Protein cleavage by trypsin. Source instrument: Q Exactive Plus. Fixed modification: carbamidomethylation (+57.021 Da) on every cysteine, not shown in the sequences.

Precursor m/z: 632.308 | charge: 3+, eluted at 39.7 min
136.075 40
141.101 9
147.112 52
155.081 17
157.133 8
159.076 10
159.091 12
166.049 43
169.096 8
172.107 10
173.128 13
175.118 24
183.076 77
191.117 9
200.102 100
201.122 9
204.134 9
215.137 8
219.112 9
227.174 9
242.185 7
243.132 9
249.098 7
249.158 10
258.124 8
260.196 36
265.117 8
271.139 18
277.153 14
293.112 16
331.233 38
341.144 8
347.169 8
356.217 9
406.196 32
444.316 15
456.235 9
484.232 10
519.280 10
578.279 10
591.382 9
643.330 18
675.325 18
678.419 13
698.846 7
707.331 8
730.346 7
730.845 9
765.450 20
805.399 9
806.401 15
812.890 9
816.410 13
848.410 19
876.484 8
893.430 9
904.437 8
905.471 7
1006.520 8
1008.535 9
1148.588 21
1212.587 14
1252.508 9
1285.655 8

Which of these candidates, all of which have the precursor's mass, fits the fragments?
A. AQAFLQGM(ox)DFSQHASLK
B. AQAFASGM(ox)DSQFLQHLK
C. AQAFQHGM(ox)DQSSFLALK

C - AQAFQHGM(ox)DQSSFLALK. Matched b and y ion counts: 6 for A, 6 for B and 14 for C.

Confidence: confident, 99%
Ions assigned:
mz,ion
147.112,y1
172.107,a2
183.076,b2-NH3
191.117,AF-CO internal
200.102,b2
219.112,AF internal
242.185,y2-H2O
260.196,y2
271.139,b3
331.233,y3
347.169,QAF internal
444.316,y4
484.232,AFQH internal
591.382,y5
643.330,y12-CH4SO++
675.325,y12++
678.419,y6
730.346,y13-H2O++
730.845,y13-NH3++
765.450,y7
812.890,y14++
816.410,y15-CH4SO++
848.410,y15++
876.484,y8-NH3
1008.535,y9
1148.588,y11-CH4SO
1212.587,y11
1285.655,y12-CH4SO